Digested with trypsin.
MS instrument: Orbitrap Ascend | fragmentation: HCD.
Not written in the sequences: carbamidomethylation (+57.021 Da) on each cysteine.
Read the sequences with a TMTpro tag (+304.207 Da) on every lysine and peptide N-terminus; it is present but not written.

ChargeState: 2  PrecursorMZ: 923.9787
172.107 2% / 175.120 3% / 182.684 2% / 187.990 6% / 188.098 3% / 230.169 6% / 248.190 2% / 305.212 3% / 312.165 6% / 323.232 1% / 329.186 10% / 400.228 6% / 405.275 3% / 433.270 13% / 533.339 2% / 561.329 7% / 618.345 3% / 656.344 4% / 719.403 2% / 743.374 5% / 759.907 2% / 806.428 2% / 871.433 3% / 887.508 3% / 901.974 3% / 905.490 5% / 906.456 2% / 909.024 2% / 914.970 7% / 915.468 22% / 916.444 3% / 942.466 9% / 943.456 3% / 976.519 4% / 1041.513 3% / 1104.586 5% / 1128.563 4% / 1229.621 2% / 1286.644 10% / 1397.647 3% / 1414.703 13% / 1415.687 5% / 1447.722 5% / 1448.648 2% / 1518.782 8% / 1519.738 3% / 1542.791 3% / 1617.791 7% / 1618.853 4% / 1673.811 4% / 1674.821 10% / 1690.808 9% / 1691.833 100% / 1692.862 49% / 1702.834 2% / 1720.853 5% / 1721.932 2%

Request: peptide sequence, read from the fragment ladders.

A precursor at m/z 923.9787 with charge 2+ means a neutral mass of 1845.943 Da.

y series, read from the C-terminus, starting from water plus a proton (19.018):
y1 175.120: +156.102 = R
y3 329.186: +154.066 = a gap consistent with G + P
y4 400.228: +71.042 = A
y ion 656.344: +256.116 = a gap consistent with Q + Q
y ion 743.374: +87.030 = S
y ion 871.433: +128.059 = Q
y ion 942.466: +71.033 = A
y ion 1128.563: +186.097 = a gap consistent with W, or S + V
y ion 1229.621: +101.058 = T
y ion 1286.644: +57.023 = G
y ion 1414.703: +128.059 = Q
Remainder from the last y ion to MH+: 432.25 = Q with the terminal +304.21

b ions read from the N-terminal end; the starting point is a proton (1.007):
b1 433.270: +432.263 = Q with the terminal +304.21
b2 561.329: +128.059 = Q
b3 618.345: +57.016 = G
b4 719.403: +101.058 = T
b5 806.428: +87.025 = S
b6 905.490: +99.062 = V
b7 976.519: +71.029 = A
b8 1104.586: +128.067 = Q
b ion 1447.722: +343.136 = a gap of unknown composition

So far the sequence reads QQGTSVAQS[256.116 Da]A[154.066 Da]R, with masses in place of the unread parts.

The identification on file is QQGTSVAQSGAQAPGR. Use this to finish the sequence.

Gap 256.116 -> GAQ (256.117)
Gap 154.066 -> PG (154.074)
Peptide mass: 1845.962 Da (calculated).

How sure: 0.99
Fragment annotation: y_1 = 175.12; intact tag = 305.21; y_3-NH3 = 312.17; y_3 = 329.19; y_4 = 400.23; a_1 = 405.28; b_1 = 433.27; a_2 = 533.34; b_2 = 561.33; b_3 = 618.35; y_7 = 656.34; b_4 = 719.40; y_8 = 743.37; b_5 = 806.43; y_9 = 871.43; b_6 = 905.49; prec-H2O^2 = 914.97; prec-NH3^2 = 915.47; y_10 = 942.47; b_7 = 976.52; b_8 = 1104.59; y_12 = 1128.56; y_13 = 1229.62; y_14 = 1286.64; y_15-NH3 = 1397.65; y_15 = 1414.70; b_12 = 1447.72; b_13 = 1518.78